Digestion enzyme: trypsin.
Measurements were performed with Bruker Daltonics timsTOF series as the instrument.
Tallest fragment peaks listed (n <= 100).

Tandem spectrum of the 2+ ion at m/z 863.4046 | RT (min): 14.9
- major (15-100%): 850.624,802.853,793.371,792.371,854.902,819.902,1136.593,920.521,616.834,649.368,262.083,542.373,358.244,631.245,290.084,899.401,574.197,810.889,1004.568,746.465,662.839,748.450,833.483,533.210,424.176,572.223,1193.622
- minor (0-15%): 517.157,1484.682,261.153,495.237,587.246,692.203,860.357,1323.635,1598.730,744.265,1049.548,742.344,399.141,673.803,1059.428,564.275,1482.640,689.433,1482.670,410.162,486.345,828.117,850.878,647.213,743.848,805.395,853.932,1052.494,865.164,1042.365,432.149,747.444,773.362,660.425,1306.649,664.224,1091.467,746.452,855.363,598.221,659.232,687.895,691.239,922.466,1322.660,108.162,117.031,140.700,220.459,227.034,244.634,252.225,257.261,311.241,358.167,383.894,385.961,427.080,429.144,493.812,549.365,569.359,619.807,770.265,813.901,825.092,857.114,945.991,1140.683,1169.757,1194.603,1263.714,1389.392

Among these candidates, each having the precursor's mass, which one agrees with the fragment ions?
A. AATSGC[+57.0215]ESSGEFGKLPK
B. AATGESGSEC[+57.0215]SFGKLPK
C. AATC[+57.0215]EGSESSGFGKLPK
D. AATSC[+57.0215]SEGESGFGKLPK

AATC[+57.0215]EGSESSGFGKLPK (C). The number of matched b and y ions is 6 for A, 5 for B, 13 for C and 7 for D.

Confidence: firm
Interpreted peaks:
542.373 y5
689.433 y6
746.452 y7
833.483 y8
920.521 y9
1049.548 y10
1136.593 y11
1193.622 y12
1322.660 y13
1482.670 y14
792.371 y15++
533.210 b5
1482.640 b15
572.223 b6-H2O
854.902 precursor-NH3++